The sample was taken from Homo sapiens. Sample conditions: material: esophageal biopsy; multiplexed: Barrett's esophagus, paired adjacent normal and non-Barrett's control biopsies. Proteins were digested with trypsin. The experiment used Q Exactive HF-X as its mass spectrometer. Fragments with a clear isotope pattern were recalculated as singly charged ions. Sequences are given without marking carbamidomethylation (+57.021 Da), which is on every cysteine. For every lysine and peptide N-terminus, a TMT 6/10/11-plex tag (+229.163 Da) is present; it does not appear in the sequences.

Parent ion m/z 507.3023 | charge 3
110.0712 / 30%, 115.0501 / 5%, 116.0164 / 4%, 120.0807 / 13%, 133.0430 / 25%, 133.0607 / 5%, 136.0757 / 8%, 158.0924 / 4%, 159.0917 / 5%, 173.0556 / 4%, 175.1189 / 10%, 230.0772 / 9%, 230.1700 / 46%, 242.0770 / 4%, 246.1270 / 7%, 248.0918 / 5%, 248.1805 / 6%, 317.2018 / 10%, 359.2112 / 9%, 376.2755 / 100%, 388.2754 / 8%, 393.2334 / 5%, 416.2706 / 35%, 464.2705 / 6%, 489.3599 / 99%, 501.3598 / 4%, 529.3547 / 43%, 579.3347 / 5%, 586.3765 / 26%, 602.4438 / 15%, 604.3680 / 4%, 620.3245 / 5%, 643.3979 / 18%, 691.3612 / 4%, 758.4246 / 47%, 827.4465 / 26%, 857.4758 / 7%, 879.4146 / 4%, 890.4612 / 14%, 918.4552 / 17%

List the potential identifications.
- SVLGGDCLLK (prob. 99%)

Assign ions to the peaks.
376.2755 is y1 +K | 489.3599 is y2 +L | 602.4438 is y3 +L | 317.2018 is b1 +S | 416.2706 is b2 +V | 529.3547 is b3 +L | 586.3765 is b4 +G | 643.3979 is b5 +G | 758.4246 is b6 +D | 918.4552 is b7 +C | 388.2754 is a2 | 501.3598 is a3 | 890.4612 is a7 | 115.0501 is internal GG | 173.0556 is internal GD | 230.0772 is internal GGD | 133.0430 is imm C(cam) | 230.1700 is intact tag

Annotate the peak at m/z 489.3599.
The signal at m/z 489.3599 corresponds to y2, namely the last 2 residues (LK), charge 1+.

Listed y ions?
y1, y2 and y3.

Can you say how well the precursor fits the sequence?
The m/z should be 507.3021 in theory, so the error is +0.3 ppm.